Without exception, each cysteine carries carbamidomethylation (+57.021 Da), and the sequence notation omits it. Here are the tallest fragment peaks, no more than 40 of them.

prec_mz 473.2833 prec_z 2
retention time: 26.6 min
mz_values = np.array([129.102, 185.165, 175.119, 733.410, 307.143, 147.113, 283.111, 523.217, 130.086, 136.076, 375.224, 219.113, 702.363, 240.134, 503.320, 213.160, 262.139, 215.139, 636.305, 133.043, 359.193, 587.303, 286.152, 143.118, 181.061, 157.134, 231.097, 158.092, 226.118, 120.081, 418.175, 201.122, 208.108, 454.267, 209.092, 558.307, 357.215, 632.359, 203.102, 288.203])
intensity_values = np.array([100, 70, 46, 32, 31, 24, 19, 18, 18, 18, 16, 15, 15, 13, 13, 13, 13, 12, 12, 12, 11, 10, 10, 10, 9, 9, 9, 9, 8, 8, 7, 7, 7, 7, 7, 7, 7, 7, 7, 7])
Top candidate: LVTEKIDK (confidence 0.99)
PTMs: none
Theoretical neutral mass: 944.5542 Da
Mass error: -2.3 ppm
Matched intensity: 48%
Bonds covered: 6 of 7
Protein match: Lipoprotein (TDE_2390, Q73JM7)
Position in protein: 264-271
Observed mass: 944.552 Da
Order not shown by the fragments: L1-V2
Fragment ions: y1-18 (129.102), a2 (185.165), y6 (733.410), y1 (147.113), y1-17 (130.086), y3 (375.224), y4 (503.320), b2 (213.160), y2 (262.139), int(TEK) (359.193), y3-18 (357.215), y5 (632.359)

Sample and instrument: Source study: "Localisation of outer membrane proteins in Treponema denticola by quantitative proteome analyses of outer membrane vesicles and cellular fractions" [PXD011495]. Species sampled: Treponema denticola ATCC 35405. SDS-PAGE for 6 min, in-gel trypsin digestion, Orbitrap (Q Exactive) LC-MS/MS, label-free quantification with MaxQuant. Sample details: strain: ATCC 35405. The sample was digested using trypsin. The instrument used was Q Exactive.